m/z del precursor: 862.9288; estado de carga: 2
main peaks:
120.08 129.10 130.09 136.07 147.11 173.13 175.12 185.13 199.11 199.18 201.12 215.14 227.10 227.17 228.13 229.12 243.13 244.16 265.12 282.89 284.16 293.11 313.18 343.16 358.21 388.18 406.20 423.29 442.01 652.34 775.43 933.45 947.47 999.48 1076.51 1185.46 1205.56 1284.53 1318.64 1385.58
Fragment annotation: y1 147.11 | y2 244.16 | y10 1185.46 | y11 1284.53 | y12 1385.58 | b2 227.17 | y1-H2O 129.10 | y1-NH3 130.09 | b4-H2O 423.29 | a2 199.18 | imm Y 136.07
Sequences that fit:
1) LILTVDSTDDNYMPK (90%)
Elemental formula: C75H121N17O27S
Precursor error: +5.3 ppm
Cleavages seen: 6 of 14
Protein: HECT domain containing 3 (HECTD3, A0A671WIB7)
Neutral mass: 1723.843 Da
Order not shown by the fragments: D6-M13
Likely co-fragmented peptide: EYLIEEGDLSSEAIR [z=2] - y1 175.12 | b2 293.11 | b3 406.20 | y7 775.43 | y9 947.47 | y10 1076.51 | y11 1205.56 | y12 1318.64

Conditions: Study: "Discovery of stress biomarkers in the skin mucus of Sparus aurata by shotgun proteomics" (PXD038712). Sample origin: Sparus aurata. Conditions of this sample: material: skin mucus; treatment: hypoxia. Proteins were digested with trypsin. Which instrument? Q Exactive.